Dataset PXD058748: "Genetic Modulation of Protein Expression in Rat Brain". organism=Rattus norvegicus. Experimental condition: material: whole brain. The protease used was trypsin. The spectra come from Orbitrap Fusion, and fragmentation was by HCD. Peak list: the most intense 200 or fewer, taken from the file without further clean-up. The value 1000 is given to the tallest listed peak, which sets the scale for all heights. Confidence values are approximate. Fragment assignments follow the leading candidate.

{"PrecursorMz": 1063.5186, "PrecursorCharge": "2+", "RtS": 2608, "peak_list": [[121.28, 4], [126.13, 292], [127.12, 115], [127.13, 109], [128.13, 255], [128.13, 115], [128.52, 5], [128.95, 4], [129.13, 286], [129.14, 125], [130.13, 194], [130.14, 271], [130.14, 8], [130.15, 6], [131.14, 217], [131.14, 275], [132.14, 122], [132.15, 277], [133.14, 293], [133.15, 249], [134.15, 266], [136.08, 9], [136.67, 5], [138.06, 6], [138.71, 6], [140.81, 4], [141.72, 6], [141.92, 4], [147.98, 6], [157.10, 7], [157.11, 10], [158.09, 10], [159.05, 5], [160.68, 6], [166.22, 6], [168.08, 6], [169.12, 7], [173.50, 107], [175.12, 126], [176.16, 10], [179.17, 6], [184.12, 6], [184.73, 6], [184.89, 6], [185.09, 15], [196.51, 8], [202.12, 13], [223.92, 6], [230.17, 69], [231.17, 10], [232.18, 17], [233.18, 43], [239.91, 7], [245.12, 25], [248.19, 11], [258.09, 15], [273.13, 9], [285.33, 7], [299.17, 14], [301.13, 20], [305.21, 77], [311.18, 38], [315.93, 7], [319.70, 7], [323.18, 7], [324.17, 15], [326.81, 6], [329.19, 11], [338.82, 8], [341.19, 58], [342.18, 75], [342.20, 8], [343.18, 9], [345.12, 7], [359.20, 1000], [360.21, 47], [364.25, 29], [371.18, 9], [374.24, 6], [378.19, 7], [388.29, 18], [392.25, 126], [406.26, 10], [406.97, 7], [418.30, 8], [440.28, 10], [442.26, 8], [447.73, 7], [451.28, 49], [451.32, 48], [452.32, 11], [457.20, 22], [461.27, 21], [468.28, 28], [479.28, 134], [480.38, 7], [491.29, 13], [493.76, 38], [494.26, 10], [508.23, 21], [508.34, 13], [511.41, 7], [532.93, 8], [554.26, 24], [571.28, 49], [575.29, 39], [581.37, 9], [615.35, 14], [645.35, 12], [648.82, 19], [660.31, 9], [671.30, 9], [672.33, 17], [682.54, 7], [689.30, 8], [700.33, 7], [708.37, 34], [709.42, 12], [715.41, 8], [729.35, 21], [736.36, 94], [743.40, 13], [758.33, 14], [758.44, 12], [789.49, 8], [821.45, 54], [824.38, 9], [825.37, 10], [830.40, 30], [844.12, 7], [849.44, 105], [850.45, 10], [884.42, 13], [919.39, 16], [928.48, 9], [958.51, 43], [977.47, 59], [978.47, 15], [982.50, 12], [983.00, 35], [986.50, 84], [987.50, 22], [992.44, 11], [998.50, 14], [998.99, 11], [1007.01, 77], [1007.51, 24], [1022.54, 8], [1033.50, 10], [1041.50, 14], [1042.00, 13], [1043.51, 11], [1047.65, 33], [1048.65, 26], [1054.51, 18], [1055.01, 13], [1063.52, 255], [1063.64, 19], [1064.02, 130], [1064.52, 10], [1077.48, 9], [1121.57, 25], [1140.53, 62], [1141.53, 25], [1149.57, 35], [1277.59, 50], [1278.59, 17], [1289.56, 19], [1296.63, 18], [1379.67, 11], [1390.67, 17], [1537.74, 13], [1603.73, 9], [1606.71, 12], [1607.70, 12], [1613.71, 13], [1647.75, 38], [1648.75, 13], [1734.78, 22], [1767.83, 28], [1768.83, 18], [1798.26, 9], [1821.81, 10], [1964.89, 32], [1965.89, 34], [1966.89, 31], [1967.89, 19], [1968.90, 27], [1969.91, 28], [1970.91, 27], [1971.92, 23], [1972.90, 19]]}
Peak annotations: [(359.20, "y3"), (133.14, "tag reporter"), (126.13, "tag reporter"), (129.13, "tag reporter"), (132.15, "tag reporter"), (131.14, "tag reporter"), (130.14, "tag reporter"), (134.15, "tag reporter"), (1063.52, "parent(2+)"), (128.13, "tag reporter"), (133.15, "tag reporter"), (131.14, "tag reporter"), (130.13, "tag reporter"), (479.28, "b2"), (1064.02, "parent(2+) 13C"), (175.12, "y1"), (392.25, "b1"), (129.14, "tag reporter"), (132.14, "tag reporter"), (128.13, "tag reporter"), (127.12, "tag reporter"), (127.13, "tag reporter"), (849.44, "b5"), (736.36, "b4"), (986.50, "b6"), (305.21, "whole tag"), (342.18, "y3-NH3"), (1140.53, "y10"), (977.47, "y9"), (341.19, "y3-H2O"), (821.45, "a5"), (1277.59, "y11"), (571.28, "y5"), (451.28, "a2"), (360.21, "y3 13C"), (958.51, "a6"), (1647.75, "y14"), (1149.57, "b7"), (708.37, "a4"), (830.40, "y8"), (364.25, "a1"), (1767.83, "b13"), (245.12, "y2-NH3"), (1141.53, "y10 13C"), (1121.57, "a7"), (554.26, "y5-NH3"), (1734.78, "y15"), (987.50, "b6 13C"), (457.20, "y4-NH3"), (461.27, "b2-H2O"), (729.35, "y7"), (508.23, "internal PC[Carbamidomethyl]IH"), (301.13, "internal HY"), (648.82, "b8(2+)"), (1296.63, "b8"), (1054.51, "parent-H2O(2+)"), (1768.83, "b13 13C"), (1278.59, "y11 13C"), (672.33, "y6"), (1390.67, "y12"), (978.47, "y9 13C"), (185.09, "internal SP"), (258.09, "internal PC[Carbamidomethyl]"), (1537.74, "b11-H2O"), (884.42, "b13(2+)"), (1055.01, "parent-H2O(2+) 13C"), (1648.75, "y14 13C"), (1379.67, "b9-H2O"), (850.45, "b5 13C"), (1064.52, "parent(2+) 13C2"), (158.09, "y1-NH3"), (157.11, "y1-H2O"), (824.38, "y14(2+)"), (371.18, "internal PC[Carbamidomethyl]I"), (273.13, "internal HY-CO"), (671.30, "internal PC[Carbamidomethyl]IHY"), (343.18, "y3-NH3 13C"), (136.08, "Y immonium"), (130.14, "tag reporter"), (342.20, "y3-H2O 13C"), (345.12, "internal SPC[Carbamidomethyl]"), (157.10, "internal SP-CO"), (130.15, "tag reporter")]
Best hit: [TMTpro]-SSPC[Carbamidomethyl]IHYFTGTPDPSR
Match confidence: 99%
Other contenders: none found
Modified residues: a TMTpro tag on the N-terminus and carbamidomethylation on C4 | Formula: C87[13C]7H141N23[15N]2O29S | Monoisotopic mass: 2125.0223 Da | Error: +0.1 ppm | Source protein: Secernin-1 (Scrn1, Q6AY84) | Location: 287-302 | Protein's organism: Rattus norvegicus | Measured neutral mass: 2125.023 Da